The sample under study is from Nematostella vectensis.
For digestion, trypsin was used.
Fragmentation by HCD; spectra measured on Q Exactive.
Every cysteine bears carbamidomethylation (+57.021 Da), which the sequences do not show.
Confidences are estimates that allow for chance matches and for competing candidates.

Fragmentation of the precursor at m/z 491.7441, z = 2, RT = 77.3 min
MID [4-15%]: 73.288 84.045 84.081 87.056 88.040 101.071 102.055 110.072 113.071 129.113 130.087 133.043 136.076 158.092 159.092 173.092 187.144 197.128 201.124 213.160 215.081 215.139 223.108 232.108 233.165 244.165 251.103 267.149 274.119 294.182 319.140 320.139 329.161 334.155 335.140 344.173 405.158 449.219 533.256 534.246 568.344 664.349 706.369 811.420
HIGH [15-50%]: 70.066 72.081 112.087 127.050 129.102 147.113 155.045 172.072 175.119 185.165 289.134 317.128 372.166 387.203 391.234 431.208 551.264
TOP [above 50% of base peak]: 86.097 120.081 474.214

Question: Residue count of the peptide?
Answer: The peptide is 8 residues long.

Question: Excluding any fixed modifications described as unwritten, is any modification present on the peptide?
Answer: Modifications to report: none.

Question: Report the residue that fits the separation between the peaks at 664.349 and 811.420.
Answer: A residue mass of 147.068, that of phenylalanine (F), matches the observed gap of 147.071.

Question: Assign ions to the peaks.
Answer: 147.113 is y(1), 294.182 is y(2), 391.234 is y(3), 551.264 is y(4), 664.349 is y(5), 811.420 is y(6), 172.072 is b(2), 319.140 is b(3), 129.102 is y(1)-H2O, 130.087 is y(1)-NH3, 533.256 is y(4)-H2O, 155.045 is b(2)-NH3, 405.158 is int. CPF, 70.066 is immonium P, 84.081 is immonium K-NH3, 86.097 is immonium L/I, 87.056 is immonium N, 120.081 is immonium F, 133.043 is immonium C(cam)

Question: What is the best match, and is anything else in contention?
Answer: {"GNFICPFK": "99%"}

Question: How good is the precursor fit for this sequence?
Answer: By calculation the m/z is 491.7444, which means an error of -0.6 ppm.

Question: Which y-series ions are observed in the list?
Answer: y1, y2, y3, y4, y5 and y6.

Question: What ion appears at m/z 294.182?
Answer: The peak at m/z 294.182 is the ion y(2), which here means the last 2 residues (FK), charge 1+.